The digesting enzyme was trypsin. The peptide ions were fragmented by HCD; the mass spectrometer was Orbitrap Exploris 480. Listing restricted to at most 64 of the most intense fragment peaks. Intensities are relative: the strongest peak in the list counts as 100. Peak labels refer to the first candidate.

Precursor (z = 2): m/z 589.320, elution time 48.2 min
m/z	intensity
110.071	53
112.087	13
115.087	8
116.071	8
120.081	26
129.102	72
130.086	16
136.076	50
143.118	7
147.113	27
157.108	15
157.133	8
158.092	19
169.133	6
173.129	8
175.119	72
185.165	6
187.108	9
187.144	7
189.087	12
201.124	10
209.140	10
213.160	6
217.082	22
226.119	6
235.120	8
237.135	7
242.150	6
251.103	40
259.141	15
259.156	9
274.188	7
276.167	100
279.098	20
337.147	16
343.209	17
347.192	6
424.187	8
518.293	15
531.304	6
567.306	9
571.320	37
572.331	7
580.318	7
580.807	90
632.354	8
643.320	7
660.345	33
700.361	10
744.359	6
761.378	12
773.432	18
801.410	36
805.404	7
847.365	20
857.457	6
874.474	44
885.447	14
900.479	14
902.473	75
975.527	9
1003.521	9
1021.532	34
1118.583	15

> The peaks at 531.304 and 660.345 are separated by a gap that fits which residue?
The distance between the peaks is 129.041, which fits the residue mass of glutamate (E), 129.043.

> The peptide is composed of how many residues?
Length: 9 residues.

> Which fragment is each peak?
175.12 y1 +R, 276.17 y2 +T, 518.29 y4 +LE, 761.38 y6 +NE, 1021.53 y8 +FI, 531.30 b4, 660.35 b5 +E, 773.43 b6 +L, 902.47 b7 +E, 1003.52 b8 +T, 157.11 y1-H2O, 158.09 y1-NH3, 259.14 y2-NH3, 744.36 y6-NH3, 643.32 b5-NH3, 885.45 b7-NH3, 632.35 a5, 874.47 a7, 975.53 a8, 580.32 p-H2O^2, 580.81 p-NH3^2, 112.09 immonium R-NH3, 120.08 immonium F

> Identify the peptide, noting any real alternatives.
RFINELETR - high, 99%

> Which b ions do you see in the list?
b4, b5, b6, b7 and b8.

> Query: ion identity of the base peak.
The peak at m/z 276.167 is y2: the last 2 residues (TR), charge 1+.